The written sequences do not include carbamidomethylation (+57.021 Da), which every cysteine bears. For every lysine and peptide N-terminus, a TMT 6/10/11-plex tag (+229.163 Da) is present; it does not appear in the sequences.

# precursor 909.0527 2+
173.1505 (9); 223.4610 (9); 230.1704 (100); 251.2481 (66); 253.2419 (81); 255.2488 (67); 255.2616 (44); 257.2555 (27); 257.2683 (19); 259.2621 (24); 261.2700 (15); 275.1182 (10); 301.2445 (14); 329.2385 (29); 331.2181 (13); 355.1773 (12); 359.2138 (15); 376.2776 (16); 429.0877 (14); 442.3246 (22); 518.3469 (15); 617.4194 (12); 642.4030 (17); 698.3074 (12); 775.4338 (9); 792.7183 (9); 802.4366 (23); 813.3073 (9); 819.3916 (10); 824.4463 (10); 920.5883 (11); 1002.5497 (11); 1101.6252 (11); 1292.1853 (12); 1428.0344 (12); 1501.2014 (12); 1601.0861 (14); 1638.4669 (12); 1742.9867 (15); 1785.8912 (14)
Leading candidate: VLAECISVVVAAK (confidence 99%)
Modified residues: only the fixed ones; Elemental formula: C76[13C]8H147N17[15N]2O22S; Theoretical neutral mass: 1816.0898 Da; Mass error: +0.6 ppm; Bond coverage: 9 of 12; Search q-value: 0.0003; Source protein: Hemoglobin subunit epsilon 1 (A0A3Q2D152); Residues: 106-118; Taxon: Cyprinodon variegatus; Neutral mass: 1816.091 Da; Order taken from the database: A3-E4, I6-S7
Ion assignments:
tag ion 230.17
a1 301.24
b1 329.24
y1 376.28
b2 442.32
y3 518.35
y4 617.42
b4 642.40
b5 802.44
b7 1002.55
b8 1101.63

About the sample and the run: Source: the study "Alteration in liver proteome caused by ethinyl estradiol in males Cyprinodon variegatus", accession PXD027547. The biological material was derived from Cyprinodon variegatus. Experimental condition: run type: fraction series; material: liver; sex: male; TMT mix: 5 ethinyl estradiol 100 ng/L pools and 5 solvent control (DMSO) pools; time: 7 days exposure. Enzyme: trypsin. The measurements were made on LTQ Orbitrap Elite.